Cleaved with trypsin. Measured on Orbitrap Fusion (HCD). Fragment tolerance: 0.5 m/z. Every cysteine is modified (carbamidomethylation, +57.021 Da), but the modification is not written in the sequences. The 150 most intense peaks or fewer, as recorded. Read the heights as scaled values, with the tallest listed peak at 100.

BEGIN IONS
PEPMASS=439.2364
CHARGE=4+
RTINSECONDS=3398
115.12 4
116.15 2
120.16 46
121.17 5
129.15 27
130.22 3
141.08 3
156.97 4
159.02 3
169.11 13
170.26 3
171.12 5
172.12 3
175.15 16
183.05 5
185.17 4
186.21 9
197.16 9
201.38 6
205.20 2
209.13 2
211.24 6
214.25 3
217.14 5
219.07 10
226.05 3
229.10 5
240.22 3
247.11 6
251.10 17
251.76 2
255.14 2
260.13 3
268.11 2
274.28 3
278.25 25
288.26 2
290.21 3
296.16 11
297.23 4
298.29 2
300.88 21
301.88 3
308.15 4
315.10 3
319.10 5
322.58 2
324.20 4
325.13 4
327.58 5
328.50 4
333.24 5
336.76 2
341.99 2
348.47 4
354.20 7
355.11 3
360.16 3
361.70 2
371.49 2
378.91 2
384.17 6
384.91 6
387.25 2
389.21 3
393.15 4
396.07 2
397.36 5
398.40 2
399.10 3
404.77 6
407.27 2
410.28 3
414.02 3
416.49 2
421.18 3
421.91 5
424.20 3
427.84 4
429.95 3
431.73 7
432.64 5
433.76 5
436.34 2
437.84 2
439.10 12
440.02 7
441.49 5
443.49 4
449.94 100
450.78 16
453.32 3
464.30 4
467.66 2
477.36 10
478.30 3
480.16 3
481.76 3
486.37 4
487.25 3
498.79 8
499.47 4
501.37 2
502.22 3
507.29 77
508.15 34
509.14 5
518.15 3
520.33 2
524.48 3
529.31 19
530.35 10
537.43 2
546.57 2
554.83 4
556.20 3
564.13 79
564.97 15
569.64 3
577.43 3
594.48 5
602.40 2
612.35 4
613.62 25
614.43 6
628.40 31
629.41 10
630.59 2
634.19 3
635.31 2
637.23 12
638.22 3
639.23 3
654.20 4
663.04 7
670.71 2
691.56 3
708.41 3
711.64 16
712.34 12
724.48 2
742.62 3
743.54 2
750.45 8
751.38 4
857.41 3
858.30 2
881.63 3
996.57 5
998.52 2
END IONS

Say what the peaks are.
F immonium 120.16
y1 175.15
b2 205.20
b3 333.24
y6^2 449.94
y3-NH3 477.36
y3-NH3 isotope 478.30
y7^2 507.29
b5 529.31
y8^2 564.13
y9^2 613.62
b6 628.40
b6 isotope 629.41
y4-NH3 637.23
y4-NH3 isotope 638.22
y11^2 711.64
b12^2 712.34
y5-NH3 750.45
y5-NH3 isotope 751.38

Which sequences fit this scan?
FGKPVVIDMLCYRR (firm, 99%)

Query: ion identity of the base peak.
m/z: 449.94 | Ion: y6^2 | Description: the last 6 residues (MLCYRR), charge 2+

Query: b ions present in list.
b2, b3, b5, b6 and b12.

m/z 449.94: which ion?
Ion: y6^2. m/z: 449.94. Corresponds to the last 6 residues (MLCYRR), charge 2+.

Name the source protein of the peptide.
2-oxoglutarate dehydrogenase E1 component (sucA, Q8KTE5), residues 490 to 503; number of other genes with the same peptide: 2.